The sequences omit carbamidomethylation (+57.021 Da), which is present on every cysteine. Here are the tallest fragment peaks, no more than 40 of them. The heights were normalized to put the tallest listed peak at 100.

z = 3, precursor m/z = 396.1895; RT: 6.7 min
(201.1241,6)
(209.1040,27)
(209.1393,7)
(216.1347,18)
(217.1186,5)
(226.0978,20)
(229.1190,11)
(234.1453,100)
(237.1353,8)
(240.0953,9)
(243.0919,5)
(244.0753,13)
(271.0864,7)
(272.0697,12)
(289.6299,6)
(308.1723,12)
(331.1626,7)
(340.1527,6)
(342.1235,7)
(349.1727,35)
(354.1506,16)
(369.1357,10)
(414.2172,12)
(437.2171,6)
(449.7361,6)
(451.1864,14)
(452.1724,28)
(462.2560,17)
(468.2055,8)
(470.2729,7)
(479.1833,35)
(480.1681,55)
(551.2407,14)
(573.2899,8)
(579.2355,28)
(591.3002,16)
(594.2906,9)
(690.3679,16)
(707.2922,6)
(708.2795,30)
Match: QCAHVELN[Deamidated]SK
Posterior probability: 99%
Share of listed intensity explained: 83%; Bond coverage: 7 of 9; Order not fixed by the main ion series: Q1-C2, S9-K10
Ion assignments:
234.1453	y2
480.1681	b4-NH3
479.1833	b4-H2O
349.1727	y3
708.2795	b6-NH3
579.2355	b5-NH3
209.1040	internal AH
216.1347	y2-H2O
462.2560	y4
354.1506	b6-H2O^2
690.3679	y6
591.3002	y5
414.2172	y7^2
272.0697	b2-NH3
308.1723	internal AHV
229.1190	internal VE
369.1357	internal CAH
240.0953	b4-H2O^2
237.1353	internal HV
468.2055	b8-H2O^2
573.2899	y5-H2O
342.1235	b3-H2O
271.0864	b2-H2O
209.1393	internal HV-CO
331.1626	y3-H2O
707.2922	b6-H2O
449.7361	y8^2
437.2171	internal AHVE
201.1241	internal VE-CO
289.6299	b5-H2O^2
217.1186	y2-NH3

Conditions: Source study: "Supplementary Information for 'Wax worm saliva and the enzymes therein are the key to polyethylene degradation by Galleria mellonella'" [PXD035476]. Species: Galleria mellonella. Recorded for this sample: material: saliva; time: larva; medium: beeswax. Protease used: trypsin. These spectra were measured on Q Exactive HF.